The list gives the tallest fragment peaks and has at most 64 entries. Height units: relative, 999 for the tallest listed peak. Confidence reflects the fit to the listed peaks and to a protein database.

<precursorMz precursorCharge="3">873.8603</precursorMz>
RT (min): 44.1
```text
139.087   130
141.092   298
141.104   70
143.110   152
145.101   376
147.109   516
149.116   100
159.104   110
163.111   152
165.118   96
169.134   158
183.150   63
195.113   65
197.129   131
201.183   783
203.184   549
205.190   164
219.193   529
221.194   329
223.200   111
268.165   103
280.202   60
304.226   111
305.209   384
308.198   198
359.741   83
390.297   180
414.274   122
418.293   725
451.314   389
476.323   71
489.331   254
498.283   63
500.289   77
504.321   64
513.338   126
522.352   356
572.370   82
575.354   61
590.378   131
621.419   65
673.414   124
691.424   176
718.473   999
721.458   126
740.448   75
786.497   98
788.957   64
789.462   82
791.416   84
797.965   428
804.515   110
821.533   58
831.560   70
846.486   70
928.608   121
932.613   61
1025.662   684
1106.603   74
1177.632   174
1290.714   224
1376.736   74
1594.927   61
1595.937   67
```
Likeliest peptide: (+304.21)-IATTLK(+304.21)ENDPPIPVAK(+304.21)
Confidence: confident
Chemical formula: C98[13C]21H203N28[15N]3O33; Mass error: -7.0 ppm; Explained intensity: 54%; Backbone bonds with an ion: 13 of 15; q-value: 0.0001; Precursor neutral mass: 2618.559 Da; Order not shown by the fragments: K6-N8
Ion assignments: {"169.134": "int(PV-CO)", "195.113": "int(PP)", "197.129": "int(PV)", "268.165": "int(PVA)", "305.209": "cleaved tag", "308.198": "int(PPI)", "359.741": "y_4 2+", "390.297": "a_1", "418.293": "b_1", "451.314": "y_1", "489.331": "b_2", "513.338": "y_7 2+", "522.352": "y_2", "572.370": "b_3-H2O", "575.354": "int(PPIPVA)", "590.378": "b_3", "621.419": "y_3", "673.414": "b_4-H2O", "691.424": "b_4", "718.473": "y_4", "740.448": "b_8 2+", "786.497": "b_5-H2O", "788.957": "b_9-H2O 2+", "789.462": "b_9-NH3 2+", "791.416": "int(K(+304.21)END)", "797.965": "b_9 2+", "804.515": "b_5", "831.560": "y_5", "846.486": "b_10 2+", "928.608": "y_6", "1025.662": "y_7", "1594.927": "b_9", "1595.937": "b_9 isotope"}

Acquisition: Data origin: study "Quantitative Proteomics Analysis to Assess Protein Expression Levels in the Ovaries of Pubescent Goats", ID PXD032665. This one is from Capra hircus. Experimental condition: strain: Anhui white goat; material: ovary; itraq mix: prepubertal and pubertal ovaries. Protein digestion was performed with trypsin. Measured on Q Exactive HF.